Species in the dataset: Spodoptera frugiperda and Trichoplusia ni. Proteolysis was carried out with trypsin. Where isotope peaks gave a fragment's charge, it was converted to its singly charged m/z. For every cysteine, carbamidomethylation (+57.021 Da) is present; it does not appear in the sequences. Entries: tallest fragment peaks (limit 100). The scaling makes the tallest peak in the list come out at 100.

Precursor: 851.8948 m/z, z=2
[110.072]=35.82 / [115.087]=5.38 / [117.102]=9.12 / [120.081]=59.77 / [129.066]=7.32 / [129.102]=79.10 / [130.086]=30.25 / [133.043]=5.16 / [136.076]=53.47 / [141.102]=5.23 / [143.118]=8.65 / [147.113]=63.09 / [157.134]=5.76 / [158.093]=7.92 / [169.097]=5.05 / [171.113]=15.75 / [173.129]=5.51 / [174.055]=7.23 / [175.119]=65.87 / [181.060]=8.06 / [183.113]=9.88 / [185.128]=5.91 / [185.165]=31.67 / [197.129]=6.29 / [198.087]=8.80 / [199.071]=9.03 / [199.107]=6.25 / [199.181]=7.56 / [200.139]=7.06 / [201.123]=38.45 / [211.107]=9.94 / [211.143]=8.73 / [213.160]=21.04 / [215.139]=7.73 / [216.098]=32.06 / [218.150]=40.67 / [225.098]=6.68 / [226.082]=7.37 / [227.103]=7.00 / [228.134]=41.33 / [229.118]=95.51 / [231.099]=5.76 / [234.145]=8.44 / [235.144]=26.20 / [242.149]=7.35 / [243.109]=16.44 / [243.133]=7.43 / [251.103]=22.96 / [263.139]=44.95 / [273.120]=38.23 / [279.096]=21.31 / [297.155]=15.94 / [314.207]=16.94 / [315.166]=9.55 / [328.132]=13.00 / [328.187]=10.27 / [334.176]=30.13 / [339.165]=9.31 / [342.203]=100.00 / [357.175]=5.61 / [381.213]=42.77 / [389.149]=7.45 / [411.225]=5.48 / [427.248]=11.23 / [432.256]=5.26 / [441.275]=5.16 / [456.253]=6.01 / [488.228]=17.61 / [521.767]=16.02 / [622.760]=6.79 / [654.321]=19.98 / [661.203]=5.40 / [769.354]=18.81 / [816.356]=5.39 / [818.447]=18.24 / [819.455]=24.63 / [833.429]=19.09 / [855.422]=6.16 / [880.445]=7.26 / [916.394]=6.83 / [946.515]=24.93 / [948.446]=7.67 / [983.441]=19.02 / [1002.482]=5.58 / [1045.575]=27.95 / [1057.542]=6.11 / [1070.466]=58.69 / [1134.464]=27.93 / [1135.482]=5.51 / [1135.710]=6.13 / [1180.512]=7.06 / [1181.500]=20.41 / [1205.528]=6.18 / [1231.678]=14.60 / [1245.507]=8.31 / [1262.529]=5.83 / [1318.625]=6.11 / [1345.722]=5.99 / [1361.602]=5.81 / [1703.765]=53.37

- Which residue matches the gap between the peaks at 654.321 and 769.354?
  The peaks are 115.033 apart, matching aspartate (D) with residue mass 115.027.

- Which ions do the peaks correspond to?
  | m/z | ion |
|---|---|
| 129.102 | y1-H2O |
| 130.086 | y1-NH3 |
| 133.043 | C(cam) immonium |
| 136.076 | Y immonium |
| 147.113 | y1 |
| 200.139 | y2-H2O |
| 201.123 | a2 |
| 211.107 | b2-H2O |
| 218.150 | y2 |
| 229.118 | b2 |
| 297.155 | int(VQS-H2O) |
| 314.207 | a3 |
| 315.166 | int(VQS) |
| 328.187 | int(DIV) |
| 342.203 | b3 |
| 381.213 | y3 |
| 389.149 | int(DCL) |
| 441.275 | b4 |
| 622.760 | y10-H2O^2 |
| 654.321 | y5 |
| 769.354 | y6 |
| 916.394 | y7 |
| 1070.466 | y9-CH4SO |
| 1134.464 | y9 |
| 1245.507 | y10-NH3 |
| 1262.529 | y10 |
| 1361.602 | y11 |

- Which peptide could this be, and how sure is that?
  LDIVQSMM[+15.9949]DCLYAK
Probability: 0.85
Other contenders: LDIVQSM[+15.9949]MDCLYAK (0.10)
These differ only in where the modification sits.

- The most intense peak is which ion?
  Ion: b3. m/z: 342.203. Corresponds to the first 3 residues (LDI), charge 1+.

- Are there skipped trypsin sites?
  Missed sites: 0.

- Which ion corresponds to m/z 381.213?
  m/z 381.213 corresponds to y3, i.e. the last 3 residues (YAK), charge 1+.

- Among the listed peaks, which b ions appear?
  b2, b3 and b4.